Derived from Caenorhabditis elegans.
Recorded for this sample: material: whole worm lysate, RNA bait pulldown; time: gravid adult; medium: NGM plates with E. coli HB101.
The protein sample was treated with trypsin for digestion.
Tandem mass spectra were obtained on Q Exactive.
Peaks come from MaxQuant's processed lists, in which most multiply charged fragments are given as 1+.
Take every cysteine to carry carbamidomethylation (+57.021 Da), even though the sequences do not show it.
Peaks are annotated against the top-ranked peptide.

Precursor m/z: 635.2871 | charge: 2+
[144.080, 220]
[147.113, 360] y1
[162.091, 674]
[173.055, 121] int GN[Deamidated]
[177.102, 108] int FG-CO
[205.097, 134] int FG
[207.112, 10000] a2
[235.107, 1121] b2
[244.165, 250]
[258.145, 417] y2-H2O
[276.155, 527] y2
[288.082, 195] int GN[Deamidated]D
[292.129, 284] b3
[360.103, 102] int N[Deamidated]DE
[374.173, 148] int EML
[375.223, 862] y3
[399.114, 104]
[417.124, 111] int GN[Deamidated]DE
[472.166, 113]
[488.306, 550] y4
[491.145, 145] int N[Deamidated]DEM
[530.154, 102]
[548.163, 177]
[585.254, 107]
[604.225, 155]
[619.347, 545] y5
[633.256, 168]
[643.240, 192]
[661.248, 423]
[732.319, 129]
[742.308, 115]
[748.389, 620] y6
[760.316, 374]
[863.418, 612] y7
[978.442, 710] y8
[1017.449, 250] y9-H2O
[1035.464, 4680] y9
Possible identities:
  SFGN[Deamidated]DEMLVEK - very strong, 99%
Modified residues: deamidation on N4 | Formula: C54H84N12O21S | Calculated monoisotopic mass: 1268.5595 Da | Precursor error: +0.1 ppm | Matched intensity: 87% | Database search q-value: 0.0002 | Protein's organism: Caenorhabditis elegans | Observed mass: 1268.560 Da | Order not fixed by the main ion series: S1-F2